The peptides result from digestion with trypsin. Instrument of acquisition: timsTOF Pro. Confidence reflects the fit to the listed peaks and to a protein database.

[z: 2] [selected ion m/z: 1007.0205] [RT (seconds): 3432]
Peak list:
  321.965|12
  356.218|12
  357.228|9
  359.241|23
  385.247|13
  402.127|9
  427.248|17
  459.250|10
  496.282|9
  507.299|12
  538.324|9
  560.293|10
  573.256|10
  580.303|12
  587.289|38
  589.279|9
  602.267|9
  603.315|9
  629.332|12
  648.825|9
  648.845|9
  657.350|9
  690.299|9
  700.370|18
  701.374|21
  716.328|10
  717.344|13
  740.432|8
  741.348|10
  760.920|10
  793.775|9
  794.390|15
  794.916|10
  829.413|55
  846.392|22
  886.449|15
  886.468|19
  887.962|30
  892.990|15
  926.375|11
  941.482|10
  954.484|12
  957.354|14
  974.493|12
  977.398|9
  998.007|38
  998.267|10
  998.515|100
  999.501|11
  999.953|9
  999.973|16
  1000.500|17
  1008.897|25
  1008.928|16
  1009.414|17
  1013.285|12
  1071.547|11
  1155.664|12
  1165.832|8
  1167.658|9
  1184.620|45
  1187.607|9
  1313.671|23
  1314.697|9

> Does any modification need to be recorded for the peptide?
Yes, it is modified: carbamidomethylation on C5.

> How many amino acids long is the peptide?
It has 17 residues.

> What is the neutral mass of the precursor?
2012.026 Da, obtained as 2 × (m/z − 1.00728).

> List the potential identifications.
EILAC[Carbamidomethyl]IEPIKENDEAIR
ID confidence: almost certain

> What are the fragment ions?
998.515 = prec-NH3^2+, 829.413 = b7, 1184.620 = y10, 587.289 = b5, 998.007 = prec-H2O^2+, 1313.671 = y11, 359.241 = y3, 846.392 = y7, 700.370 = b6, 427.248 = b4, 717.344 = y6, 974.493 = y8, 356.218 = b3, 603.315 = y5, 648.845 = b11^2+, 648.825 = y11-NH3^2+, 657.350 = y11^2+, 1167.658 = b10